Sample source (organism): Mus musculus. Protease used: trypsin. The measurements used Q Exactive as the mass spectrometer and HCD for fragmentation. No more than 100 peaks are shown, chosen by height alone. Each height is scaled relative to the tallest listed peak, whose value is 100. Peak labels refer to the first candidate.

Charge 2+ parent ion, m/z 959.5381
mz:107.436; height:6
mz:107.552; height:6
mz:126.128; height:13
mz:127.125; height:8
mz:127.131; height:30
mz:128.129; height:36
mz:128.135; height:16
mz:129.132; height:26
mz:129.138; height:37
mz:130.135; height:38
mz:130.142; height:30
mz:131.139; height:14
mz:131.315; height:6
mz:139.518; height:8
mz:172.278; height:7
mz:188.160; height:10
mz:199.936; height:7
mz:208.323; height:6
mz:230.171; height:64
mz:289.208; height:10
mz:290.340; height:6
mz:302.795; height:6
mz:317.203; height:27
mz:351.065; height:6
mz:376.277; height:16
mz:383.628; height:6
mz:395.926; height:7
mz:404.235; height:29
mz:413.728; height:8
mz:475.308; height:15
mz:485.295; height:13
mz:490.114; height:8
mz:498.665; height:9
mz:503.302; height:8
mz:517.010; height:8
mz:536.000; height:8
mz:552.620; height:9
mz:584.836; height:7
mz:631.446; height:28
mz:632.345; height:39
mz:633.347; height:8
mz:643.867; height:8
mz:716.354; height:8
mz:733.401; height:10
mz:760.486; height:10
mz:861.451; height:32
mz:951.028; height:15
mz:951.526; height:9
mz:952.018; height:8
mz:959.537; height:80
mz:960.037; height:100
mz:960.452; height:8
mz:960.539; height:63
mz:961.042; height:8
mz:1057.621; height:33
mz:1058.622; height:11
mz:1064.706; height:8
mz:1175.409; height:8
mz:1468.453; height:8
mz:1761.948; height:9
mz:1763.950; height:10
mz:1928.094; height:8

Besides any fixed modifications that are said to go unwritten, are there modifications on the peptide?
Yes: a TMT 6/10/11-plex tag on the N-terminus and a TMT 6/10/11-plex tag on K13.

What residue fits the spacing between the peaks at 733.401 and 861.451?
The gap comes to 128.050. The residue that fits is glutamine (Q), residue mass 128.059.

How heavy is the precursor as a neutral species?
It comes to 1917.062 Da, via (m/z − 1.00728) × 2.

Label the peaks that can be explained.
376.277 y1+ | 631.446 y3+ | 760.486 y4+ | 1057.621 y7+ | 643.867 y9++ | 317.203 b1+ | 404.235 b2+ | 503.302 b3+ | 632.345 b4+ | 733.401 b5+ | 861.451 b6+ | 584.836 y8-NH3++ | 485.295 b3-H2O+ | 289.208 a1+ | 475.308 a3+ | 951.028 precursor-NH3++ | 959.537 precursor++ | 230.171 intact tag | 126.128 reporter ion | 127.125 reporter ion | 127.131 reporter ion | 128.129 reporter ion | 128.135 reporter ion | 129.132 reporter ion | 129.138 reporter ion | 130.135 reporter ion | 130.142 reporter ion | 131.139 reporter ion | 633.347 b4+ 13C | 951.526 precursor-NH3++ 13C | 960.037 precursor++ 13C | 960.539 precursor++ 13C2 | 961.042 precursor++ 13C3 | 1058.622 y7+ 13C

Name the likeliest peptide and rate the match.
1. (+229.16)-SSVETQPAEEVRK(+229.16) (prob. 99%)

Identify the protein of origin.
Band 4.1-like protein 2 (Epb41l2, O70318), residues 152 to 164.